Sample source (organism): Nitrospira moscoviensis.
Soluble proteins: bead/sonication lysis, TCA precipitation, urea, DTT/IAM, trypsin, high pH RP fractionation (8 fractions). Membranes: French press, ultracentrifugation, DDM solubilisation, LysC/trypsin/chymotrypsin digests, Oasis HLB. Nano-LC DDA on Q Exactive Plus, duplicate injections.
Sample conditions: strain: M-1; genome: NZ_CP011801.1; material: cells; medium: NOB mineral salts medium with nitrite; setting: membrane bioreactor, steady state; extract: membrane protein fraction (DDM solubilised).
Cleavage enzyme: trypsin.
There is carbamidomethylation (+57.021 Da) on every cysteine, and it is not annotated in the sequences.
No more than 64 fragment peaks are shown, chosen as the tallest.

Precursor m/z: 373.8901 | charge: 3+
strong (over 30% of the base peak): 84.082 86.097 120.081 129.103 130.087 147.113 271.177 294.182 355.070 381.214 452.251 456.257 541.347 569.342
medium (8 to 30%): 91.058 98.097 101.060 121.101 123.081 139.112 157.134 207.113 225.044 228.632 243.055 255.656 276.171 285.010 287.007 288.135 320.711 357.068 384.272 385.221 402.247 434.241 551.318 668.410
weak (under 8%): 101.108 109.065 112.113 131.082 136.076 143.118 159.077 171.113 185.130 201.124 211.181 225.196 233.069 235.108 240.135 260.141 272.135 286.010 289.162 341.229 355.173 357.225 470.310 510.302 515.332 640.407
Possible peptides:
1. ALRDLVASFK: firm
Mods: none; Intensity explained: 70%; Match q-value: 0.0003; Protein: Pyruvate, phosphate dikinase (ppdK, A0A0K2GF53); Residues: 180-189; Organism: Nitrospira moscoviensis; Neutral mass: 1118.648 Da; Order taken from the database: A1-L2
Marked peaks:
147.113	y1 +K
294.182	y2 +F
381.214	y3 +S
452.251	y4 +A
551.318	y5 +V
185.130	b2 +AL
341.229	b3 +R
456.257	b4 +D
228.632	b4²⁺
569.342	b5 +L
668.410	b6 +V
129.103	y1-H2O
130.087	y1-NH3
434.241	y4-H2O
276.171	b5-H2O²⁺
157.134	a2
541.347	a5
131.082	internal AS-CO
143.118	internal VA-CO
159.077	internal AS
171.113	internal VA
207.113	internal SF-CO
235.108	internal SF
272.135	internal RD
385.221	internal LRD
84.082	imm. K-NH3
86.097	imm. L/I
101.108	imm. K
120.081	imm. F